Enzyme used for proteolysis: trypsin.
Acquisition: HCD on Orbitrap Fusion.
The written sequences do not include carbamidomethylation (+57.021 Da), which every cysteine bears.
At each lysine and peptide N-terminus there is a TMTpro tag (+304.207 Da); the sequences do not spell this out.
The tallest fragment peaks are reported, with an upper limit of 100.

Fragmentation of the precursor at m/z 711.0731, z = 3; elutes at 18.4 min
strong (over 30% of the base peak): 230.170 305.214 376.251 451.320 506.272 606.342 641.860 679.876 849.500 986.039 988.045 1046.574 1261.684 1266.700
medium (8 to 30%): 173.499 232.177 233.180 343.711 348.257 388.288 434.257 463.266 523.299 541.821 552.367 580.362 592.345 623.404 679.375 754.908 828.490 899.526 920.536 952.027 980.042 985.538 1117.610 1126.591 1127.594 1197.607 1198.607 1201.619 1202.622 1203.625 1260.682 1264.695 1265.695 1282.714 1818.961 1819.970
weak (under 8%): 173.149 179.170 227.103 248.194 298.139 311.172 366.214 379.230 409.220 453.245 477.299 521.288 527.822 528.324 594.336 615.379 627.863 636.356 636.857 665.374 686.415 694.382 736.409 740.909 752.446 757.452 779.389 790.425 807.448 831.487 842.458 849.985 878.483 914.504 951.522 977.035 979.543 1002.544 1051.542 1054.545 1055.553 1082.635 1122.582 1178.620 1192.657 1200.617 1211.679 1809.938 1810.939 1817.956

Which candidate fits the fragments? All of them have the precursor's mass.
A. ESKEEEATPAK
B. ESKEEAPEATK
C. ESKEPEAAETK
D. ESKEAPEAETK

Answer: B
Tally of matched b and y ions: 10 for A, 18 for B, 10 for C and 10 for D.

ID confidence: 99%
Interpreted peaks: 298.139 [internal EAP] | 305.214 [cleaved tag] | 434.257 [b1] | 451.320 [y1] | 477.299 [b3++] | 521.288 [b2] | 541.821 [b4++] | 552.367 [y2] | 606.342 [b5++] | 623.404 [y3] | 641.860 [b6++] | 752.446 [y4] | 754.908 [b8++] | 790.425 [b9++] | 831.487 [y5-H2O] | 849.500 [y5] | 920.536 [y6] | 1082.635 [b4] | 1178.620 [y8] | 1211.679 [b5] | 1264.695 [b6-H2O] | 1265.695 [b6-NH3] | 1282.714 [b6]